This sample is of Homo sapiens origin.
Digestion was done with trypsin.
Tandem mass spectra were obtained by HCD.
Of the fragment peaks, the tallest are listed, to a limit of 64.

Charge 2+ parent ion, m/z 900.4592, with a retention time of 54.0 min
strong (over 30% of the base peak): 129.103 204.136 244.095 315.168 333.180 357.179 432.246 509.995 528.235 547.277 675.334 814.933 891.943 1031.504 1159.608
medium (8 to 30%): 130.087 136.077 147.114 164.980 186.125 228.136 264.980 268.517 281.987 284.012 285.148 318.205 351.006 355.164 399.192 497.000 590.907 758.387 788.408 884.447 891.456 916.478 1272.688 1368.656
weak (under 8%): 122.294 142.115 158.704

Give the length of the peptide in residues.
15 residues in total.

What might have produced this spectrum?
  [Acetyl]-ELNELKDQIQDVEGK	99%

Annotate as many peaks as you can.
129.103 is y1-H2O | 130.087 is y1-NH3 | 147.114 is y1 | 186.125 is y2-H2O | 204.136 is y2 | 228.136 is int. LN | 244.095 is int. NE | 285.148 is b2 | 315.168 is y3-H2O | 333.180 is y3 | 357.179 is int. LNE | 399.192 is b3 | 432.246 is y4 | 528.235 is b4 | 547.277 is y5 | 675.334 is y6 | 758.387 is y13 2+ | 788.408 is y7 | 814.933 is y14 2+ | 884.447 is b7 | 891.456 is precursor-H2O 2+ | 891.943 is precursor-NH3 2+ | 916.478 is y8 | 1031.504 is y9 | 1159.608 is y10 | 1272.688 is y11 | 1368.656 is b11

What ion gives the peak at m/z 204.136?
m/z 204.136 is assigned as y2, that is, the last 2 residues (GK), charge 1+.

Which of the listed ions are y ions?
y1, y2, y3, y4, y5, y6, y7, y8, y9, y10, y11, y13 and y14.